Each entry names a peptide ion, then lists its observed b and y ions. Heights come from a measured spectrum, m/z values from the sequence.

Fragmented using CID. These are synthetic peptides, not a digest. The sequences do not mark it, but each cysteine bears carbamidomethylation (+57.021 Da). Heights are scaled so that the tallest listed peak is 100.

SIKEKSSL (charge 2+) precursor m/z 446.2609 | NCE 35
BEGIN PEAKS
132.102/2 y(1)+
201.123/17 b(2)+
219.134/7 y(2)+
306.166/3 y(3)+
329.218/3 b(3)+
337.198/33 b(6)++
346.203/98 y(6)++
380.714/9 b(7)++
402.745/12 y(7)++
434.261/10 y(4)+
458.261/9 b(4)+
563.304/41 y(5)+
586.356/9 b(5)+
673.388/15 b(6)+
691.398/100 y(6)+
760.420/3 b(7)+
END PEAKS

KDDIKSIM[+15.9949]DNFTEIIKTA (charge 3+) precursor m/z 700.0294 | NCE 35
BEGIN PEAKS
244.129/4 b(2)+
300.671/1 b(5)++
319.198/12 y(3)+
344.187/3 b(6)++
359.156/6 b(3)+
432.282/7 y(4)+
472.240/11 b(4)+
474.247/4 b(8)++
518.787/2 y(9)++
531.760/18 b(9)++
545.366/8 y(5)+
576.301/1 y(10)++
588.782/5 b(10)++
600.335/10 b(5)+
649.818/26 y(11)++
662.316/11 b(11)++
674.408/11 y(6)+
687.367/3 b(6)+
706.361/1 y(12)++
712.840/2 b(12)++
749.877/2 y(13)++
775.456/21 y(7)+
777.361/24 b(13)++
800.451/6 b(7)+
813.924/4 y(14)++
833.903/61 b(14)++
870.466/27 y(15)++
890.445/100 b(15)++
922.524/12 y(8)+
927.979/8 y(16)++
947.487/10 b(8)+
954.493/54 b(16)++
985.493/56 y(17)++
1005.017/3 b(17)++
1036.567/7 y(9)+
1062.514/3 b(9)+
1151.594/2 y(10)+
END PEAKS

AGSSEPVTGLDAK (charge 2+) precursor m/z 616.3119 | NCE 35
BEGIN PEAKS
218.150/2 y(2)+
333.177/4 y(3)+
400.729/3 y(8)++
432.173/16 b(5)+
446.261/1 y(4)+
503.282/7 y(5)+
508.767/2 y(10)++
552.283/7 y(11)++
580.793/4 y(12)++
604.330/8 y(6)+
628.294/3 b(7)+
703.398/2 y(7)+
729.341/4 b(8)+
800.451/100 y(8)+
899.447/4 b(10)+
929.494/8 y(9)+
1014.474/4 b(11)+
1016.526/4 y(10)+
1085.511/2 b(12)+
END PEAKS

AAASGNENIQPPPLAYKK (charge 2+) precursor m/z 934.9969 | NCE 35
BEGIN PEAKS
438.271/3 y(3)+
509.308/3 y(4)+
601.258/2 b(7)+
715.301/2 b(8)+
719.445/4 y(6)+
756.414/1 y(13)++
784.925/7 y(14)++
816.498/9 y(7)+
828.385/19 b(9)+
863.960/6 y(16)++
913.551/100 y(8)+
956.443/10 b(10)+
1041.609/4 y(9)+
1053.496/2 b(11)+
1154.693/4 y(10)+
1268.736/9 y(11)+
1360.686/2 b(14)+
1397.779/2 y(12)+
1431.723/3 b(15)+
1594.786/1 b(16)+
END PEAKS

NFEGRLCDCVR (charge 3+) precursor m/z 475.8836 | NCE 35
BEGIN PEAKS
175.119/2 y(1)+
217.613/3 y(3)++
262.119/10 b(2)+
391.161/5 b(3)+
434.218/1 y(3)+
518.245/26 y(8)++
549.245/2 y(4)+
582.766/100 y(9)++
656.300/5 y(10)++
END PEAKS

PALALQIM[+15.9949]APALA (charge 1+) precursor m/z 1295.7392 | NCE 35
BEGIN PEAKS
466.302/3 b(5)+
589.301/2 y(6)+
594.361/14 b(6)+
702.385/2 y(7)+
707.445/21 b(7)+
830.444/3 y(8)+
854.480/20 b(8)+
925.518/100 b(9)+
943.528/2 y(9)+
1022.570/4 b(10)+
1093.607/25 b(11)+
1127.649/2 y(11)+
1206.692/97 b(12)+
END PEAKS

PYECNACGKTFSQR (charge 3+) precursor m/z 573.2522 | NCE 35
BEGIN PEAKS
261.123/8 b(2)+
390.166/9 b(3)+
412.225/2 y(7)++
492.240/3 y(8)++
527.759/4 y(9)++
537.278/9 y(4)+
540.716/3 b(9)++
550.197/2 b(4)+
584.780/5 y(10)++
591.239/1 b(10)++
638.326/16 y(5)+
664.795/33 y(11)++
729.317/100 y(12)++
735.277/2 b(6)+
766.421/1 y(6)+
810.848/66 y(13)++
823.442/4 y(7)+
983.473/2 y(8)+
1080.424/2 b(9)+
END PEAKS

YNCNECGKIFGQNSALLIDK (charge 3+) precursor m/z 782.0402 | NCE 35
BEGIN PEAKS
244.658/1 y(4)++
262.140/9 y(2)+
278.114/8 b(2)+
375.224/7 y(3)+
437.256/2 y(8)++
438.144/6 b(3)+
488.308/11 y(4)+
501.285/2 y(9)++
513.692/3 b(8)++
529.796/2 y(10)++
552.187/5 b(4)+
570.234/10 b(9)++
601.392/9 y(5)+
603.330/14 y(11)++
643.768/9 b(10)++
659.872/3 y(12)++
672.429/13 y(6)+
681.230/10 b(5)+
723.919/5 y(13)++
736.308/12 b(12)++
752.430/20 y(14)++
759.461/26 y(7)+
793.330/2 b(13)++
832.445/26 y(15)++
836.846/4 b(14)++
841.260/3 b(6)+
872.364/4 b(15)++
873.504/28 y(8)+
896.967/20 y(16)++
898.282/6 b(7)+
928.906/4 b(16)++
953.988/50 y(17)++
985.448/12 b(17)++
1001.563/8 y(9)+
1026.377/24 b(8)+
1034.004/100 y(18)++
1041.990/16 b(18)++
1058.584/53 y(10)+
1091.025/15 y(19)++
1099.504/8 b(19)++
1139.461/15 b(9)+
1205.652/25 y(11)+
1286.529/7 b(10)+
1318.737/4 y(12)+
1343.551/3 b(11)+
1471.609/1 b(12)+
END PEAKS